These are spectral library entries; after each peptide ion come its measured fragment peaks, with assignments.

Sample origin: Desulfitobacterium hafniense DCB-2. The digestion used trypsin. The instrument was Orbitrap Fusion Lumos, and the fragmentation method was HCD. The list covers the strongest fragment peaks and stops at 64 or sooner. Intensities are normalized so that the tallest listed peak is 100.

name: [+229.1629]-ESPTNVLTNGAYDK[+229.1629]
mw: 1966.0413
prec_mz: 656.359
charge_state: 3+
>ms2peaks
- 101.072 | 6.2,
- 110.072 | 7.1,
- 120.082 | 11.6,
- 136.077 | 64.2 "imm(Y)",
- 172.073 | 7.6,
- 173.151 | 7.1,
- 175.120 | 14.0,
- 176.161 | 9.4,
- 178.248 | 6.9,
- 178.254 | 78.8,
- 188.161 | 7.6,
- 199.109 | 6.4,
- 215.141 | 6.4,
- 216.100 | 6.4,
- 230.172 | 100.0 "intact tag",
- 258.157 | 7.8,
- 273.122 | 6.3 "TNG internal",
- 273.215 | 8.0,
- 275.132 | 5.9,
- 286.106 | 9.4,
- 299.676 | 6.8,
- 313.674 | 9.8,
- 314.175 | 10.1,
- 315.263 | 6.7,
- 317.205 | 14.4,
- 343.257 | 16.9,
- 359.216 | 15.0 "b1",
- 376.279 | 45.3 "y1",
- 382.463 | 6.1,
- 446.250 | 19.8 "b2",
- 471.281 | 9.1,
- 472.301 | 10.1,
- 491.307 | 20.9 "y2",
- 501.292 | 8.2,
- 502.111 | 5.8,
- 528.338 | 6.9,
- 542.354 | 12.2,
- 570.350 | 40.1,
- 572.366 | 10.6,
- 574.319 | 5.9,
- 574.379 | 7.9,
- 584.083 | 7.4,
- 600.323 | 6.5,
- 600.358 | 8.8,
- 625.371 | 6.0,
- 626.341 | 10.2 "b4-18",
- 629.354 | 6.4,
- 629.387 | 9.5,
- 644.351 | 9.4 "b4",
- 654.371 | 29.6 "y3",
- 705.418 | 14.1,
- 730.399 | 9.4 "a5",
- 733.415 | 43.6,
- 758.395 | 77.8 "b5",
- 782.433 | 6.6 "y5",
- 829.462 | 9.6,
- 857.464 | 28.4 "b6",
- 896.477 | 17.1 "y6",
- 965.495 | 6.2,
- 971.549 | 7.6,
- 1158.616 | 6.3,
- 1181.578 | 10.1,
- 1301.860 | 6.3,
- 1953.238 | 7.0
Probability: 99%

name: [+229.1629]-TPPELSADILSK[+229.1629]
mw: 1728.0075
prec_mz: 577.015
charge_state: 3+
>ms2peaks
- 159.078 | 9.8 "SA internal",
- 173.130 | 1.9 "LS-28 internal",
- 173.151 | 1.6,
- 176.161 | 1.5,
- 183.115 | 6.1 "LS-18 internal",
- 187.073 | 1.6 "AD internal",
- 195.115 | 2.0 "PP internal",
- 199.182 | 2.4,
- 200.643 | 14.4,
- 201.125 | 13.3 "LS internal",
- 202.121 | 1.5,
- 214.641 | 2.7,
- 227.105 | 2.2 "PE internal",
- 229.120 | 2.0 "DI internal",
- 230.172 | 17.0 "intact tag",
- 254.152 | 2.9,
- 263.168 | 5.6,
- 274.106 | 20.4 "SAD internal",
- 287.195 | 3.0,
- 296.163 | 1.7,
- 303.226 | 4.4 "a1",
- 324.159 | 8.0 "PPE internal",
- 327.690 | 5.3,
- 331.222 | 27.9 "b1",
- 362.201 | 1.5,
- 369.181 | 1.5,
- 376.280 | 32.4 "y1",
- 384.233 | 5.8,
- 384.249 | 5.9,
- 387.191 | 6.9 "LSAD internal",
- 404.746 | 2.1,
- 409.249 | 2.8,
- 418.744 | 15.7,
- 427.750 | 8.3,
- 428.276 | 4.1 "b2",
- 437.244 | 5.5 "PPEL internal",
- 440.265 | 2.4,
- 445.302 | 2.1 "y2-18",
- 454.264 | 2.8,
- 462.310 | 2.2,
- 463.313 | 100.0 "y2",
- 506.266 | 2.4,
- 511.777 | 2.0,
- 524.277 | 2.5 "PPELS internal",
- 558.388 | 4.0 "y3-18",
- 575.396 | 1.5,
- 613.289 | 1.9 "PELSAD internal",
- 626.378 | 7.8 "a4",
- 653.371 | 2.0,
- 654.373 | 91.8 "b4",
- 689.484 | 8.6 "y4",
- 710.343 | 20.6,
- 723.396 | 1.7,
- 739.464 | 5.3 "a5",
- 749.448 | 1.5 "b5-18",
- 767.459 | 26.7 "b5",
- 804.512 | 9.0 "y5",
- 836.481 | 11.1 "b6-18",
- 854.492 | 5.4 "b6",
- 875.550 | 2.2 "y6",
- 925.530 | 2.0 "b7",
- 1022.547 | 1.6 "b8-18",
- 1040.557 | 34.8 "b8",
- 1154.646 | 1.7
Probability: 99%

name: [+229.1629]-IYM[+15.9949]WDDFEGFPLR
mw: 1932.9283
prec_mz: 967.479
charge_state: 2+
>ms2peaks
- 120.082 | 19.8 "imm(F)",
- 136.077 | 4.5 "imm(Y)",
- 158.094 | 5.2 "y1-17",
- 159.093 | 5.8 "imm(W)",
- 173.151 | 5.4,
- 175.120 | 28.5 "y1",
- 176.161 | 3.1,
- 178.255 | 10.1,
- 183.151 | 16.0 "PL-28 internal",
- 186.154 | 6.0,
- 188.161 | 5.7,
- 211.146 | 10.1 "PL internal",
- 228.172 | 4.5,
- 230.172 | 100.0 "intact tag",
- 271.179 | 8.9 "y2-17",
- 315.262 | 45.6 "a1",
- 325.226 | 5.5,
- 334.142 | 3.6 "FEG internal",
- 343.257 | 44.7 "b1",
- 368.232 | 38.1 "y3-17",
- 376.279 | 5.5,
- 385.259 | 15.6 "y3",
- 417.144 | 4.4 "WDD internal",
- 478.327 | 34.9 "a2",
- 500.181 | 4.4,
- 506.322 | 27.6 "b2",
- 515.302 | 3.4 "y4-17",
- 532.329 | 6.5 "y4",
- 563.343 | 3.3,
- 589.352 | 48.4 "y5",
- 643.361 | 14.1,
- 653.360 | 3.6 "b3",
- 718.394 | 5.6 "y6",
- 721.430 | 15.8,
- 747.447 | 3.7,
- 775.440 | 5.0 "b4-64",
- 790.430 | 13.0,
- 849.443 | 3.1,
- 863.447 | 3.3,
- 865.463 | 61.9 "y7",
- 882.496 | 4.9,
- 890.468 | 17.5 "b5-64",
- 905.459 | 3.3,
- 935.480 | 36.5 "prec-64^2",
- 963.465 | 3.4 "y8-17",
- 980.491 | 43.8 "y8",
- 1005.496 | 36.4 "b6-64",
- 1034.502 | 4.7,
- 1069.495 | 5.6 "b6",
- 1095.519 | 10.6 "y9",
- 1150.523 | 3.7,
- 1152.565 | 6.8 "b7-64",
- 1264.573 | 7.5 "y10-17",
- 1279.584 | 4.9,
- 1281.602 | 25.2 "y10",
- 1338.629 | 12.2 "b9-64",
- 1364.636 | 19.1 "y11-64",
- 1457.705 | 6.0,
- 1485.693 | 4.9 "b10-64",
- 1527.700 | 28.2 "y12-64",
- 1640.785 | 6.1,
- 1711.822 | 9.9,
- 1714.833 | 9.4,
- 1715.829 | 12.3
Probability: 99%

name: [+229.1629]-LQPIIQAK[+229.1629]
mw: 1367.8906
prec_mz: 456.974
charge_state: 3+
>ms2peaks
- 173.151 | 1.7,
- 175.157 | 1.2,
- 176.161 | 2.1,
- 183.150 | 4.1,
- 230.172 | 11.6 "intact tag",
- 236.162 | 1.2,
- 247.198 | 1.8,
- 279.186 | 1.1,
- 315.262 | 1.5 "a1",
- 330.236 | 17.0,
- 343.257 | 4.8 "b1",
- 344.216 | 6.1,
- 357.247 | 1.4,
- 358.231 | 100.0,
- 360.284 | 2.1,
- 376.279 | 5.1 "y1",
- 429.305 | 22.9 "y2-18",
- 443.322 | 1.6 "a2",
- 447.317 | 6.9 "y2",
- 471.317 | 23.3 "b2",
- 558.350 | 2.3 "y3-17",
- 568.371 | 1.8 "b3",
- 575.376 | 4.7 "y3",
- 653.460 | 2.9 "a4",
- 681.455 | 4.5 "b4",
- 688.461 | 3.4 "y4"
Probability: 99%

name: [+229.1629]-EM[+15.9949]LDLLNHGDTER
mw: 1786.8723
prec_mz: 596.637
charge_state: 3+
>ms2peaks
- 110.072 | 33.9 "imm(H)",
- 158.094 | 5.5 "y1-17",
- 175.121 | 31.3 "y1",
- 190.063 | 2.7,
- 195.089 | 3.9 "HG internal",
- 199.182 | 2.8,
- 207.090 | 3.7,
- 218.058 | 2.8,
- 224.116 | 2.9,
- 229.120 | 3.1 "LD internal",
- 230.172 | 9.2 "intact tag",
- 235.085 | 7.7,
- 252.112 | 8.3 "y4-17^2",
- 253.630 | 3.5,
- 304.165 | 3.0 "y2",
- 310.118 | 3.0 "HGD internal",
- 331.221 | 9.9 "a1",
- 335.688 | 3.8,
- 357.665 | 23.8 "y6^2",
- 359.217 | 14.7 "b1",
- 361.186 | 3.0,
- 367.687 | 2.8,
- 388.655 | 8.9,
- 397.169 | 3.3,
- 397.661 | 13.9,
- 405.213 | 38.8 "y3",
- 406.174 | 7.5 "y7-17^2",
- 414.687 | 5.8 "y7^2",
- 442.255 | 9.7 "b2-64",
- 462.717 | 4.7 "y8-17^2",
- 498.235 | 3.4,
- 506.254 | 18.3 "b2",
- 519.259 | 2.9 "y9-17^2",
- 520.241 | 10.4 "y4",
- 528.273 | 2.7,
- 555.340 | 7.7 "b3-64",
- 569.630 | 6.6,
- 569.963 | 19.8,
- 575.305 | 2.7 "prec-64^3",
- 575.639 | 9.7,
- 577.263 | 67.5 "y5",
- 598.382 | 3.2,
- 619.338 | 6.8 "b3",
- 670.367 | 100.0 "b4-64",
- 697.297 | 2.9 "y6-17",
- 714.323 | 32.3 "y6",
- 734.366 | 52.3 "b4",
- 755.458 | 5.3,
- 783.452 | 33.0 "b5-64",
- 794.316 | 2.8,
- 811.340 | 13.4 "y7-17",
- 819.456 | 4.0 "a5",
- 828.367 | 38.2 "y7",
- 839.335 | 2.9,
- 847.452 | 22.7 "b5",
- 868.542 | 3.1,
- 896.538 | 11.9 "b6-64",
- 913.564 | 3.6,
- 924.425 | 5.3 "y8-17",
- 941.452 | 9.8 "y8",
- 960.536 | 5.6 "b6",
- 1010.581 | 12.2 "b7-64",
- 1054.537 | 2.8 "y9",
- 1074.580 | 5.8 "b7"
Probability: 99%